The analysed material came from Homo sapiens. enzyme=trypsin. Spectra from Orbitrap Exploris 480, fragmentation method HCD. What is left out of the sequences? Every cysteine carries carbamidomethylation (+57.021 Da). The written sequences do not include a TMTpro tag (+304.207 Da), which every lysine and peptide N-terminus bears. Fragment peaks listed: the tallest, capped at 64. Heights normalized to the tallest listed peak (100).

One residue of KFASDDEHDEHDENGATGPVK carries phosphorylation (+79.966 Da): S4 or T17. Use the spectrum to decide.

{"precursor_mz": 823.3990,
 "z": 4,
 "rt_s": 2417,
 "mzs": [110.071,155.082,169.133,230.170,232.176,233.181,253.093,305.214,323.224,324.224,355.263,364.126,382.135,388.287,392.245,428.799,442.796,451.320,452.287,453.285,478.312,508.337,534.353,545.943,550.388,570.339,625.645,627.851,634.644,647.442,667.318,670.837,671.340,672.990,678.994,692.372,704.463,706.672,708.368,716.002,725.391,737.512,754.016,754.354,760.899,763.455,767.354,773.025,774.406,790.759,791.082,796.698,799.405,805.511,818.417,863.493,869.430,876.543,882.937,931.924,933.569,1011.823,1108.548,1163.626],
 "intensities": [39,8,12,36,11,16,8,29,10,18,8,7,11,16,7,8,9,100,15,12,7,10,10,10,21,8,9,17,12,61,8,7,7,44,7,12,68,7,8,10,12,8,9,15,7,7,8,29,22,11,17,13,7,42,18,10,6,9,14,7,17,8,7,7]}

S4 carries the modification: KFAS[Phospho]DDEHDEHDENGATGPVK. y5 at 805.511, y6 at 876.543 and y7 at 933.569 will fit S4 but will not fit T17.

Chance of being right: 99%
Peaks accounted for:
451.320 y1
550.388 y2
647.442 y3
324.224 y3++
704.463 y4
805.511 y5
876.543 y6
933.569 y7
737.512 b1
442.796 b2++
478.312 b3++
931.924 b10++
570.339 b5-H3PO4++
627.851 b6-H3PO4++
692.372 b7-H3PO4++
760.899 b8-H3PO4++
818.417 b9-H3PO4++
882.937 b10-H3PO4++
155.082 internal GP
253.093 internal HD
364.126 internal DEH-H2O
382.135 internal DEH
110.071 H immonium
305.214 tag ion